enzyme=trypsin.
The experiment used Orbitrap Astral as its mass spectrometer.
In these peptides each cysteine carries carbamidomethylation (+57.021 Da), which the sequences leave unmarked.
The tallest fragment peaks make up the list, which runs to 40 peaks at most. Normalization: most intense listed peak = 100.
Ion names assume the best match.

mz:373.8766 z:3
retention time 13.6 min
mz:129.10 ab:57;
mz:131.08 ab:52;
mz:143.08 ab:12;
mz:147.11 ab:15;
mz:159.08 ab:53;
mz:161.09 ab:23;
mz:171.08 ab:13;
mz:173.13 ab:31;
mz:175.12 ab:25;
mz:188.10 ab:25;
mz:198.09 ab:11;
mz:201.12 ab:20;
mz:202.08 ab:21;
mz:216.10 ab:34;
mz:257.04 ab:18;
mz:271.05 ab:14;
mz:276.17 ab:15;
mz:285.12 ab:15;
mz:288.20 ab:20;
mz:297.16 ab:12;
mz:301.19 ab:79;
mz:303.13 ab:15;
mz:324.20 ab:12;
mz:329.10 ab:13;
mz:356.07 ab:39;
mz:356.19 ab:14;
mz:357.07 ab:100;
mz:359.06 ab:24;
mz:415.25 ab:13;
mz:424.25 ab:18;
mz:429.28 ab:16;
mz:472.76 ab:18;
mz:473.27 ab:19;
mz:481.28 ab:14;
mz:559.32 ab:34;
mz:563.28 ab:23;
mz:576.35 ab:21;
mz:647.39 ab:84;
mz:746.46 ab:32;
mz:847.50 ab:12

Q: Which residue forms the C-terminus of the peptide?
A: The residue is lysine (K).

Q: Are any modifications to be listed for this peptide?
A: None to report.

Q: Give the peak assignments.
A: 147.11 -> y1; 301.19 -> y3; 429.28 -> y4; 576.35 -> y5; 647.39 -> y6; 324.20 -> y6^2; 746.46 -> y7; 847.50 -> y8; 424.25 -> y8^2; 481.28 -> y9^2; 159.08 -> b2; 129.10 -> y1-H2O; 559.32 -> y5-NH3; 415.25 -> y8-H2O^2; 472.76 -> y9-NH3^2; 131.08 -> a2; 173.13 -> internal TV-CO; 188.10 -> internal NT-CO; 198.09 -> internal NT-H2O; 201.12 -> internal TV; 202.08 -> internal SN; 216.10 -> internal NT; 276.17 -> internal FK; 285.12 -> internal SNT-H2O; 303.13 -> internal SNT; 473.27 -> y9-NH3^2 isotope

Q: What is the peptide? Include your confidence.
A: ASNTVAFKPGK
Reliability: very strong, 99%

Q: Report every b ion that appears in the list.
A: b2.

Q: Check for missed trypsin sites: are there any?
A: No missed cleavages.

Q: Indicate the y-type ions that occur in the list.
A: y1, y3, y4, y5, y6, y7, y8 and y9.

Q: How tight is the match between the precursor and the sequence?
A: The computed m/z is 373.8767; the error is therefore -0.4 ppm.